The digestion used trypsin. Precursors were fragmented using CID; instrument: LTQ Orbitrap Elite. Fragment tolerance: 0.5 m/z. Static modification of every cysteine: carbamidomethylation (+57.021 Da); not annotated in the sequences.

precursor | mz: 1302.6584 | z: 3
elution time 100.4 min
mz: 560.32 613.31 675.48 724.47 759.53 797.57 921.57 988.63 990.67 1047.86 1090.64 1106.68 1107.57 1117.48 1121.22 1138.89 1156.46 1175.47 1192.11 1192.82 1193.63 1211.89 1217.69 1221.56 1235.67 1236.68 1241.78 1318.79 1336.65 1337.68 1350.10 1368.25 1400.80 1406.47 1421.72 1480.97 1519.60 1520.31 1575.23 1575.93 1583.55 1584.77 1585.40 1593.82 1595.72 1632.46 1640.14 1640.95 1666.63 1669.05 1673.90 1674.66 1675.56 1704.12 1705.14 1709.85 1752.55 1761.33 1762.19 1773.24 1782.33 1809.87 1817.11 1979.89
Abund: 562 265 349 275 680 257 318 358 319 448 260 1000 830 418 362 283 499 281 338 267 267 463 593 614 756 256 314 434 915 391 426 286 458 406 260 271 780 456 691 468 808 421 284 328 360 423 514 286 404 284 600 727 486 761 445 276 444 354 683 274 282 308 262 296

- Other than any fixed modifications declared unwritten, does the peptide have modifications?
  No reportable modification.

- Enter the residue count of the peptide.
  The peptide is 36 residues long.

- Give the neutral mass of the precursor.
  Neutral mass = 3 × (m/z − 1.00728) = 3904.953 Da.

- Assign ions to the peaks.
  {"y5": 560.32, "y6": 675.48, "y8": 921.57, "y10": 1106.68, "y11": 1235.67, "y12": 1336.65, "y14": 1593.82, "y14^2": 797.57, "y16": 1809.87, "y18": 1979.89, "y18^2": 990.67, "y21^2": 1156.46, "y27^2": 1519.60, "y28^2": 1583.55, "y29^2": 1640.14, "y30^3": 1117.48, "y31^2": 1704.12, "y32^2": 1761.33, "b15": 1595.72, "b23^2": 1221.56, "b26^2": 1400.80, "b31^2": 1673.90, "b12-NH3": 1192.82, "b21-H2O^2": 1090.64, "y10 isotope": 1107.57, "y11 isotope": 1236.68}

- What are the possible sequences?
  1. NAAENGAIQNLIKEEAFLGITDEKTEGQFVDLTGNR - 99%

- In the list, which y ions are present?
  y5, y6, y8, y10, y11, y12, y14, y16, y18, y21, y27, y28, y29, y30, y31 and y32.

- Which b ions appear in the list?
  b15, b23, b26 and b31.

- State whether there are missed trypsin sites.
  The sequence shows 2: after K13 and K24.